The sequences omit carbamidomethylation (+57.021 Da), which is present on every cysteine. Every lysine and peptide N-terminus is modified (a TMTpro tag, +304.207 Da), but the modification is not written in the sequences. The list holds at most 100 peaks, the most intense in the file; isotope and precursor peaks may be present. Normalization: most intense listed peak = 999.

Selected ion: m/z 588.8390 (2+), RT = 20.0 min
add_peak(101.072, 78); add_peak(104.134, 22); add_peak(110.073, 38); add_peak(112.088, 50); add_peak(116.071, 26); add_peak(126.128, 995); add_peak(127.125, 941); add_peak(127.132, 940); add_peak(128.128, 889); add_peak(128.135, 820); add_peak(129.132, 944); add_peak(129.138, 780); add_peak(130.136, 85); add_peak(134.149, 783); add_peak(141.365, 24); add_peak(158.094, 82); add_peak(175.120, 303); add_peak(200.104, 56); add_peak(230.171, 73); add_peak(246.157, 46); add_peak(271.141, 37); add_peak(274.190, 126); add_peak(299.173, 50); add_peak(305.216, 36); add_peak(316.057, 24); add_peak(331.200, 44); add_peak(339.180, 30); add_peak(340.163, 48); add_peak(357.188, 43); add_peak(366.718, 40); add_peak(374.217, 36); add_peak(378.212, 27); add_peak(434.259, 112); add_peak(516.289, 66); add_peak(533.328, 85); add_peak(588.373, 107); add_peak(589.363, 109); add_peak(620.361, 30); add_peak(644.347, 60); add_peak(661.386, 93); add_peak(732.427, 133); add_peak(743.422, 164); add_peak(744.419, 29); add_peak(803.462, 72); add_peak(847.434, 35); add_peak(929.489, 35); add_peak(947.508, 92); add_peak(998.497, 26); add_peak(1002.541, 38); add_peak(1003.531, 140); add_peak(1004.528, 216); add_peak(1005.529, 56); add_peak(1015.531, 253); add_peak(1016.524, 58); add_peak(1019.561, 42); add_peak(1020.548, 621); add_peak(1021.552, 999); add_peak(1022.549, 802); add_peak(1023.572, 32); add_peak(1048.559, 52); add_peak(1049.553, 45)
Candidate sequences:
#1 EVQAAQAR, 0.99
PTMs: only the fixed ones | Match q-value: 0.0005 | Protein: Apolipoprotein E (Apoe, P08226) | Location: 106-113 | Neutral mass: 1175.663 Da
Peak identities: 101.072 = imm(Q) | 112.088 = imm(R-NH3) | 126.128 = reporter ion | 127.125 = reporter ion | 127.132 = reporter ion | 128.128 = reporter ion | 128.135 = reporter ion | 129.132 = reporter ion | 129.138 = reporter ion | 130.136 = reporter ion | 134.149 = reporter ion | 158.094 = y1-NH3 | 175.120 = y1 | 246.157 = y2 | 271.141 = QAA internal | 299.173 = VQA internal | 305.216 = intact tag | 357.188 = y3-NH3 | 374.217 = y3 | 434.259 = b1 | 516.289 = y5 | 533.328 = b2 | 644.347 = y6 | 661.386 = b3 | 732.427 = b4 | 743.422 = y7 | 744.419 = y7 M+1 | 803.462 = b5

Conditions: The sample is from Mus musculus. For digestion, trypsin was used. Mass spectrometer used: Orbitrap Fusion Lumos.